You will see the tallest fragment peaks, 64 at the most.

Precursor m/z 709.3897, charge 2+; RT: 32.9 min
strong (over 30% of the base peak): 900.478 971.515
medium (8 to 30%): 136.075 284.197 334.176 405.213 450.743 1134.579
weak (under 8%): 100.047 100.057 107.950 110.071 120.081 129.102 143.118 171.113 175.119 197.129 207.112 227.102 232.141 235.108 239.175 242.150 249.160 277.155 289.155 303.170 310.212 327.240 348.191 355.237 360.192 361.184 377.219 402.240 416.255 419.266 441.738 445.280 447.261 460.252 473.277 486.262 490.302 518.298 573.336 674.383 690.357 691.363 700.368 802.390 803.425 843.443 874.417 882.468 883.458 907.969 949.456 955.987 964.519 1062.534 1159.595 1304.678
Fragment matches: 175.119 y1 +R | 232.141 y2 +G | 361.184 y3 +E | 460.252 y4 +V | 573.336 y5 +L | 674.383 y6 +T | 803.425 y7 +E | 900.478 y8 +P | 450.743 y8^2 | 971.515 y9 +A | 486.262 y9^2 | 1134.579 y10 +Y | 1304.678 y12 +GL | 171.113 b2 +LG | 284.197 b3 +L | 447.261 b4 +Y | 518.298 b5 +A | 882.468 y8-H2O | 883.458 y8-NH3 | 441.738 y8-H2O^2 | 143.118 a2 | 419.266 a4 | 490.302 a5 | 207.112 int(YA-CO) | 227.102 int(PE) | 235.108 int(YA) | 249.160 int(LY-CO) | 277.155 int(LY) | 334.176 int(GLY) | 348.191 int(LYA) | 405.213 int(GLYA) | 136.075 imm(Y)
Best match: LGLYAPETLVEGR - 99%
Formula: C64H104N16O20
Explained intensity: 81%
Cleavages seen: 12 of 12

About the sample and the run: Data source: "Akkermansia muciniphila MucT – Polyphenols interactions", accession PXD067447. The sample analysed here came from Akkermansia muciniphila ATCC BAA-835. The peptides come from proteins digested with trypsin. Setup: Orbitrap Exploris 480, HCD.